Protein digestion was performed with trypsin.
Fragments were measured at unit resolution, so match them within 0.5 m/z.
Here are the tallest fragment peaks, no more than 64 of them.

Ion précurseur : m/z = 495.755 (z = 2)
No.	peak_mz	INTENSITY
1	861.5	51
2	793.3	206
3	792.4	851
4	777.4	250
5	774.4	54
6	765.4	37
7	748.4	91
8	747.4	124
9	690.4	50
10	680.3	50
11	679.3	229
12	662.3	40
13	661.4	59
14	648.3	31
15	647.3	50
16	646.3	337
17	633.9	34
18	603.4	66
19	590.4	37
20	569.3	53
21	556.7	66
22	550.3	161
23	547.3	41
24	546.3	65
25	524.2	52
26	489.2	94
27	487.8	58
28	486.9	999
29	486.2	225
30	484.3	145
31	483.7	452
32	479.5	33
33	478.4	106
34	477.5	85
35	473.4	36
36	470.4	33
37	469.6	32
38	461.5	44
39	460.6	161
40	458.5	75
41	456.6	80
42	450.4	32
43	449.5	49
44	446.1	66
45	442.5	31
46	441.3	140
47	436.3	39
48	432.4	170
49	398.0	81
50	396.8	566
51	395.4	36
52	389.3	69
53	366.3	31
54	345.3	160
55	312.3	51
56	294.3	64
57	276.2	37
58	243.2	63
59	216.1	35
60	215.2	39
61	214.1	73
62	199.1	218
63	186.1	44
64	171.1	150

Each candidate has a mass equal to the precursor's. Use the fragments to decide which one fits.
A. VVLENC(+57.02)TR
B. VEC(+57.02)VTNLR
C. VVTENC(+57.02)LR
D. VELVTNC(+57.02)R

It is A, VVLENC(+57.02)TR. How many b and y ions does each candidate match? 10 for A, 3 for B, 4 for C and 4 for D.

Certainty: very strong, 99%
Assignments:
- a2, 171.1
- b2, 199.1
- y2, 276.2
- b3-H2O, 294.3
- b3, 312.3
- y6++, 396.8
- y3, 436.3
- b4, 441.3
- b4 M+1, 442.5
- prec-H2O++, 486.9
- y4, 550.3
- y5-H2O, 661.4
- y5, 679.3
- y5 M+1, 680.3
- y6-H2O, 774.4
- y6, 792.4
- y6 M+1, 793.3